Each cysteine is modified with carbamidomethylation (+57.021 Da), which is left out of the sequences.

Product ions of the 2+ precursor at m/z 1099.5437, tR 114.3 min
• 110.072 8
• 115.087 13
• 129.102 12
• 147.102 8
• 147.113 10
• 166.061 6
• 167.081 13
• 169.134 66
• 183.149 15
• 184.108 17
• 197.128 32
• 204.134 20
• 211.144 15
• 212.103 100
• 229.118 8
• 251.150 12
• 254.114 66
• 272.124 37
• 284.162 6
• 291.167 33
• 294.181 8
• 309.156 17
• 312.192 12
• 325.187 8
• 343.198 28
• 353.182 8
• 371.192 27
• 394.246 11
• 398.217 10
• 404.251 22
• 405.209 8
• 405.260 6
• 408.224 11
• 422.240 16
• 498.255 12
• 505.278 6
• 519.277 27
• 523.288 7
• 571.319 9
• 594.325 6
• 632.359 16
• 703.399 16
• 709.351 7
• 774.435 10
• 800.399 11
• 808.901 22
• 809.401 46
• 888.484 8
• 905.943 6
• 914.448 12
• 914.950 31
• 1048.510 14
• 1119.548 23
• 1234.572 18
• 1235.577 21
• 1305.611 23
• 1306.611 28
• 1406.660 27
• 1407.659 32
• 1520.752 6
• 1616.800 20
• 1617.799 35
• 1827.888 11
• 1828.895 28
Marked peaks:
  147.11 y1
  204.13 y2
  291.17 y3
  404.25 y4
  519.28 y5
  632.36 y6
  703.40 y7
  774.44 y8
  888.48 y9
  1048.51 y10
  1119.55 y11
  1234.57 y12
  1305.61 y13
  1406.66 y14
  1616.80 y16
  808.90 y16 2+
  1827.89 y18
  914.45 y18 2+
  272.12 b3
  371.19 b4
  129.10 y1-H2O
  905.94 y18-NH3 2+
  254.11 b3-H2O
  353.18 b4-H2O
  343.20 a4
  284.16 internal SPV
  294.18 internal PVP
  309.16 internal PNP
  312.19 internal PLT
  325.19 internal NPL
  408.22 internal PVPN
  422.24 internal PNPL
  498.26 internal PLTAD
  505.28 internal PVPNP
  523.29 internal PNPLT
  594.33 internal PNPLTA
  1235.58 y12 M+1
  1306.61 y13 M+1
  1407.66 y14 M+1
  1617.80 y16 M+1
Peptide call: SSPVPNPLTADACNAALDLSGK - secure, 99%
Molecular formula: C92H152N26O34S | Calculated mass: 2197.0685 Da | Mass error: +2.0 ppm | Explained intensity: 60% | Backbone bonds with an ion: 17 of 21 | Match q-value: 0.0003 | Peptide ends: one end was not made by the enzyme | Stretches of unproven order: S1-P3, P5-N6, P7-L8

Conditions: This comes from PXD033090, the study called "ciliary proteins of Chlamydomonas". The sample was sourced from Chlamydomonas reinhardtii. Experimental condition: strain: 21gr (CC-1690, mt+); genotype: wild type; material: cilia. Digestion protease: trypsin. Spectra were acquired by HCD fragmentation; the instrument was Q Exactive HF.